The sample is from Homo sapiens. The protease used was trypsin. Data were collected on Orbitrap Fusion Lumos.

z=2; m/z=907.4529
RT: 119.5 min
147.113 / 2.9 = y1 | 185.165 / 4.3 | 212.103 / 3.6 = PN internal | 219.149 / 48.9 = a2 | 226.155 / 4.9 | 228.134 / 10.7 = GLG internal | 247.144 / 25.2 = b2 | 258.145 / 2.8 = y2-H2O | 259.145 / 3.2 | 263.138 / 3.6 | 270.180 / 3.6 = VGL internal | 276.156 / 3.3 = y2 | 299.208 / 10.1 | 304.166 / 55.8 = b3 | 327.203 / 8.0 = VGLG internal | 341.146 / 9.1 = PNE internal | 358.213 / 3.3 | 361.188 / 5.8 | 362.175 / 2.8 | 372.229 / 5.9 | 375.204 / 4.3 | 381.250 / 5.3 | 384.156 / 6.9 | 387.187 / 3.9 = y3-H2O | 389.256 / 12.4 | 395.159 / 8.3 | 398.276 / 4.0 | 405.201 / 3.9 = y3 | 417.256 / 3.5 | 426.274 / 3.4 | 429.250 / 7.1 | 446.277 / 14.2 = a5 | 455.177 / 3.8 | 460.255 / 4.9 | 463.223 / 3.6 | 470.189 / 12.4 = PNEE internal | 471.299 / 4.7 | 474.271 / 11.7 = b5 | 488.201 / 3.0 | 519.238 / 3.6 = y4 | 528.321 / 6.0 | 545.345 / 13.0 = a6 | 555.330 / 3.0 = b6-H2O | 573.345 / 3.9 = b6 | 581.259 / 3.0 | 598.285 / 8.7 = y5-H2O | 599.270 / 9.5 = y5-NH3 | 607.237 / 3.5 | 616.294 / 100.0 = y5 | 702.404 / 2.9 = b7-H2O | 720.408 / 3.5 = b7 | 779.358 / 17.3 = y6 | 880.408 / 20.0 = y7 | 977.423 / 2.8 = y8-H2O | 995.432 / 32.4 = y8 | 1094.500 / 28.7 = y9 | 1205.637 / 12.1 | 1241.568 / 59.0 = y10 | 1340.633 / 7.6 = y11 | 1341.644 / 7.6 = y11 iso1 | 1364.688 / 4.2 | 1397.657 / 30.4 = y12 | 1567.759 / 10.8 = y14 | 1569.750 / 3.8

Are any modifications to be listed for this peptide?
Negative.

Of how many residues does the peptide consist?
Residues: 16.

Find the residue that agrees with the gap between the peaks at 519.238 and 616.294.
The peaks are 97.056 apart, matching proline (P) with residue mass 97.053.

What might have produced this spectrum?
FVGLGVFVDTYPNEEK
Conf.: confident, 99%
Close rivals: -

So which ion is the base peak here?
m/z: 616.294 | Ion: y5 | Description: the last 5 residues (PNEEK), charge 1+

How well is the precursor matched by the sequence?
Compared with the calculated m/z (907.4540), the error amounts to -1.2 ppm.